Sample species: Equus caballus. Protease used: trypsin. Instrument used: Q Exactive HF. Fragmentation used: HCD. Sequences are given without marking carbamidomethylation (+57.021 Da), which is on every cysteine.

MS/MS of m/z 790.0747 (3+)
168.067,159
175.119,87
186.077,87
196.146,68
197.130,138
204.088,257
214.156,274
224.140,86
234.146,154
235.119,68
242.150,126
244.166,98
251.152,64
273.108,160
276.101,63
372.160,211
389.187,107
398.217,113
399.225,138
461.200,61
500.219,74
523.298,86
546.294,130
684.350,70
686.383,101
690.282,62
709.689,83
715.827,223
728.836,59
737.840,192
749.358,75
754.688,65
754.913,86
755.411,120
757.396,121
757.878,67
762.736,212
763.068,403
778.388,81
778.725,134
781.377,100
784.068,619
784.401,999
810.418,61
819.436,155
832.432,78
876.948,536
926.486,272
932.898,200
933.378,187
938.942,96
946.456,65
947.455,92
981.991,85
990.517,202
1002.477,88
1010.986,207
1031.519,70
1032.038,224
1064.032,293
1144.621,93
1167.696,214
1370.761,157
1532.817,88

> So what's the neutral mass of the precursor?
With 1.00728 as the proton mass, (m/z − 1.00728) × 3 = 2367.202 Da.

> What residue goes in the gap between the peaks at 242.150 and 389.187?
A gap of 147.037 fits methionine (M) with oxidation, residue mass 147.035.

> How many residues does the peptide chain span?
Number of residues: 20.

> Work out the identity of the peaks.
parent-NH3^3 784.401 | parent-H2O^3 784.068 | y15^2 876.948 | y18^2 1064.032 | a2 214.156 | y16^2 926.486 | y18-CH4SO^2 1032.038 | b3-NH3 372.160 | y17^2 990.517 | y14^2 819.436 | y2 234.146 | b2 242.150 | y13^2 13C 755.411 | b3 389.187 | y12^2 686.383 | b16-NH3^2 938.942 | y10 1144.621 | b16^2 947.455 | b17-H2O^2 1002.477 | b2-H2O 224.140 | y13^2 754.913 | y17-NH3^2 981.991 | y18^3 709.689 | b4-NH3 500.219 | int(M[Oxidation]Q) 276.101 | y14-H2O^2 810.418

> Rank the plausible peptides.
QIM[Oxidation]QVDEHARPQTTLEQLSK
Certainty: high